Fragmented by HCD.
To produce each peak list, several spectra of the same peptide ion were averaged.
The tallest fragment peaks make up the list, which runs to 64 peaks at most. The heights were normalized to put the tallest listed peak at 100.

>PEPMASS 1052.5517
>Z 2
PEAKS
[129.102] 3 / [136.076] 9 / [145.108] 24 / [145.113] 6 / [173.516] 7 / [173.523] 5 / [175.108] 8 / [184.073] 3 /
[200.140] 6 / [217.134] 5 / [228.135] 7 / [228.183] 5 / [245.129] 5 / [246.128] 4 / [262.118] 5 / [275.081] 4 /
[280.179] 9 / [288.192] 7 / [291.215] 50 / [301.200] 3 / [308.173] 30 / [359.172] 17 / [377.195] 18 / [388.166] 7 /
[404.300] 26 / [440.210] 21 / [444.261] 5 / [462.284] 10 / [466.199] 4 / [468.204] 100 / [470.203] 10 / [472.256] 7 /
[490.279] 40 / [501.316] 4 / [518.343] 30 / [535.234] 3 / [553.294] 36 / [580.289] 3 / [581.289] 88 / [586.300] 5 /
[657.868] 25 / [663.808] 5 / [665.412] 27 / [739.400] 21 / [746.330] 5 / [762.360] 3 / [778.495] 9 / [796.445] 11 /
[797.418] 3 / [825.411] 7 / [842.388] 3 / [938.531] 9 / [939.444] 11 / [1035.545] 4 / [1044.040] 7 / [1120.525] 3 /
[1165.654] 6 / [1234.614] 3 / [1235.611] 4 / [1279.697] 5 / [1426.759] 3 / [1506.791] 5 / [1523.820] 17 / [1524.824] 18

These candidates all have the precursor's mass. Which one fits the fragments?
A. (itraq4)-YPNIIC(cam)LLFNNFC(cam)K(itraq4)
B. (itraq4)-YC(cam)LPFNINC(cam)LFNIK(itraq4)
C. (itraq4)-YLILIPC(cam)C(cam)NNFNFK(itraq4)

The peptide is (itraq4)-YC(cam)LPFNINC(cam)LFNIK(itraq4) (B).

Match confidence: confident, 99%
Peak assignments: 291.22 [y1], 404.30 [y2], 518.34 [y3], 665.41 [y4], 778.50 [y5], 938.53 [y6], 1165.65 [y8], 1279.70 [y9], 1426.76 [y10], 1523.82 [y11], 308.17 [b1], 468.20 [b2], 581.29 [b3], 825.41 [b5], 501.32 [y3-NH3], 1506.79 [y11-NH3], 280.18 [a1], 440.21 [a2], 553.29 [a3], 797.42 [a5], 1044.04 [parent-NH3^2+], 200.14 [int(NI-CO)], 217.13 [int(PF-CO)], 228.14 [int(NI)], 245.13 [int(PF)], 262.12 [int(FN)], 275.08 [int(NC(cam))], 359.17 [int(PFN)], 388.17 [int(INC(cam))], 472.26 [int(LPFN)], 535.23 [int(NC(cam)LF)], 586.30 [int(PFNIN)], 746.33 [int(PFNINC(cam))], 136.08 [imm(Y)], 145.11 [tag ion], 1524.82 [y11 iso1]